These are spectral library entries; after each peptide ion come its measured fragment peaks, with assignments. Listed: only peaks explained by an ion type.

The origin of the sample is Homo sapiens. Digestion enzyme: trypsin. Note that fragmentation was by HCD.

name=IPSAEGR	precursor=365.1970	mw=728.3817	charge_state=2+
157.0965 3.2 = internal PS-CO
175.1186 1.7 = y1
183.1485 6.3 = a2
185.0914 8.6 = internal PS
211.1427 3.1 = b2
232.1390 11.0 = y2
308.6552 100.0 = y6++
361.1832 3.4 = y3
432.2190 24.2 = y4
501.2365 3.1 = y5-H2O
519.2508 74.7 = y5
616.3032 44.7 = y6
Posterior probability: 0.98